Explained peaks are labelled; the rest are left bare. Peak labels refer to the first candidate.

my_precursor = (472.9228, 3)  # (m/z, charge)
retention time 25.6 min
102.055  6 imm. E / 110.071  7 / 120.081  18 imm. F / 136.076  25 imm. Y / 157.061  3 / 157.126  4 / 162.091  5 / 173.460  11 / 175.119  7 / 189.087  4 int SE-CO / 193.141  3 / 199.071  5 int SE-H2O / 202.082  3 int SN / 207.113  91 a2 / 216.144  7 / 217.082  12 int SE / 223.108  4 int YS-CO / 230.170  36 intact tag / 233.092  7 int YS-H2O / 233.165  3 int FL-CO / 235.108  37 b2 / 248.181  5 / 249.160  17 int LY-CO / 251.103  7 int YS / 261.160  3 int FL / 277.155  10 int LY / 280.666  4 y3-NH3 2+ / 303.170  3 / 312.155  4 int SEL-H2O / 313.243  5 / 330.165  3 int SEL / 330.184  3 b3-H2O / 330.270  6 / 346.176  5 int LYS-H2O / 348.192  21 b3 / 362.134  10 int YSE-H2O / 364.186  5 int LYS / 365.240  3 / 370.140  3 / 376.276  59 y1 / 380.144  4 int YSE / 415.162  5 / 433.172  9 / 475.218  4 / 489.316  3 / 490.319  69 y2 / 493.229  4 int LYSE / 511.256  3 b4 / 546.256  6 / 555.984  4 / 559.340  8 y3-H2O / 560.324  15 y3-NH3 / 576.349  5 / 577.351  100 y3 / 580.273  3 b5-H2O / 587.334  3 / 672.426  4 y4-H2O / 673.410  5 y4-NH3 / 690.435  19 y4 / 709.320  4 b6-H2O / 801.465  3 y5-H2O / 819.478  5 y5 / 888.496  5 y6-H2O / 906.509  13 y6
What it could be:
  SFLYSELSNK(tmt), confident, 99%
Modifications: a TMT 6/10/11-plex tag on K10
Formula: C62[13C]4H102N13[15N]O20
Monoisotopic mass: 1415.7499 Da
Intensity explained: 86%
Protein: A-kinase anchor protein 4 (AKAP4, Q5JQC9)
Organism: Homo sapiens
Residues the ladder does not order: S1-F2

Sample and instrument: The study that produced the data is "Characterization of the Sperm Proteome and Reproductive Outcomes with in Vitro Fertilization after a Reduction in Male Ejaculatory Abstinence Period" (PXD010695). Sample: Homo sapiens. For digestion, trypsin was used. The instrument was Orbitrap Fusion, and the fragmentation method was HCD.